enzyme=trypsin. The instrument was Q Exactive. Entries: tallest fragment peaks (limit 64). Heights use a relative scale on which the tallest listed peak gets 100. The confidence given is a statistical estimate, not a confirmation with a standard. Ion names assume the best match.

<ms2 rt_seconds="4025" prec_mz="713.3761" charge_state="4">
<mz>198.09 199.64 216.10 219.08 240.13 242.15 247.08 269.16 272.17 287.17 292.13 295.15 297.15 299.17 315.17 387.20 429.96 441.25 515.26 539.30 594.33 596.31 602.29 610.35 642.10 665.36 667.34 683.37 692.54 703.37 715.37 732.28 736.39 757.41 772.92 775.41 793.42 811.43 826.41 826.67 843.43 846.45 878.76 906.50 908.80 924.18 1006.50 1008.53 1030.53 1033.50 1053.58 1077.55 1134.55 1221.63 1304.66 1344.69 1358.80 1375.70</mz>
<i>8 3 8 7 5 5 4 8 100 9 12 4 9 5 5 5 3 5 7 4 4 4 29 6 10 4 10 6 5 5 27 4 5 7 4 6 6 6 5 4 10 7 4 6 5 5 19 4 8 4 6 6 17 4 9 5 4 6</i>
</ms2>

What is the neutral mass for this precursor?
By the relation M = (m/z − 1.00728) × 4, M is 2849.475 Da.

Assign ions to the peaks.
| m/z | ion |
|---|---|
| 272.17 | y2 |
| 387.20 | y3 |
| 515.26 | y4 |
| 602.29 | y5 |
| 715.37 | y6 |
| 843.43 | y7 |
| 1006.50 | y8 |
| 1134.55 | y10 |
| 1304.66 | y12 |
| 1375.70 | y13 |
| 216.10 | b3 |
| 315.17 | b4 |
| 683.37 | b8 |
| 811.43 | b10 |
| 826.41 | y7-NH3 |
| 198.09 | b3-H2O |
| 297.15 | b4-H2O |
| 594.33 | b7-H2O |
| 665.36 | b8-H2O |
| 793.42 | b10-H2O |
| 906.50 | b11-H2O |
| 1053.58 | b12-H2O |
| 1344.69 | b15-H2O |
| 287.17 | a4 |
| 242.15 | int. QL |
| 292.13 | int. YQ |
| 295.15 | int. FF |
| 299.17 | int. AGLG |

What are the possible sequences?
AGSVPSLAAGLFFGSLAGLGAYQLSQDPR - 0.99

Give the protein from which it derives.
Transmembrane protein 14C (LOC478720, A0A8C0YZQ5), residues 33 to 61.

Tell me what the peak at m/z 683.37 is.
The ion observed at m/z 683.37 is b8. It represents the first 8 residues (AGSVPSLA), charge 1+.

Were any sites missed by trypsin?
Zero missed sites.

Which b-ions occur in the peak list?
b3, b4, b8 and b10.